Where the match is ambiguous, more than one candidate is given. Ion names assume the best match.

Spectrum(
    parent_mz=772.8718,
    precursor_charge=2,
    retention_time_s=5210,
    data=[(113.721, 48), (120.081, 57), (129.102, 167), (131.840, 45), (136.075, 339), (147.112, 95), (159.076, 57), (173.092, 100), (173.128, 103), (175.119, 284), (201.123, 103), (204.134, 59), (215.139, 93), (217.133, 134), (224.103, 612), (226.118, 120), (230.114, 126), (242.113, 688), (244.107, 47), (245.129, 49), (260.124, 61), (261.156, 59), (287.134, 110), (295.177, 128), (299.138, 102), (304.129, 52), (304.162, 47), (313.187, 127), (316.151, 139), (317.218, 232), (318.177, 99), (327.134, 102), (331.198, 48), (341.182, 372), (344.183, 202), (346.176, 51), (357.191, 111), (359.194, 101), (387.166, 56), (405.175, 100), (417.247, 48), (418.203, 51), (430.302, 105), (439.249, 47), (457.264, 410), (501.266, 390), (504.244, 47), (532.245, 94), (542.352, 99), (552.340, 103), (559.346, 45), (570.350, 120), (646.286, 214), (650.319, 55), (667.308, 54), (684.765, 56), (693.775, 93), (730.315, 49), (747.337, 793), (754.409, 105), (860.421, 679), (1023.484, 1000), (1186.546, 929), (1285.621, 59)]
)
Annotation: {"y1": 175.119, "y2": 304.162, "y3": 418.203, "y4": 532.245, "y5": 646.286, "y6": 747.337, "y7": 860.421, "y8": 1023.484, "y9": 1186.546, "y10": 1285.621, "b2": 159.076, "b3": 260.124, "b4": 359.194, "y2-NH3": 287.134, "y6-NH3": 730.315, "b3-H2O": 242.113, "b4-H2O": 341.182, "b5-H2O": 504.244, "b6-H2O": 667.308, "a4": 331.198, "int(TV-CO)": 173.128, "int(TV)": 201.123, "int(IT)": 215.139, "int(YY-CO)": 299.138, "int(YY)": 327.134, "Y immonium": 136.075}
Putative peptide: GTTVYYITNNNER
Confidence in the match: 0.99
Monoisotopic mass: 1543.7267 Da; Matched intensity: 58%; Bond coverage: 11 of 12; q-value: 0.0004; Stretches of unproven order: G1-T2

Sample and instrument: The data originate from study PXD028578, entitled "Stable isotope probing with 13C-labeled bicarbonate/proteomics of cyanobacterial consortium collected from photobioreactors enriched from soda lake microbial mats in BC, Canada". The sample originates from Phormidium sp. OSCR. Recorded for this sample: material: cell pellet; treatment: 13C-bicarbonate (2% 13C); setting: stirred photobioreactor, 16:8 h light:dark. Digested with trypsin. Which instrument and fragmentation? Q Exactive and HCD.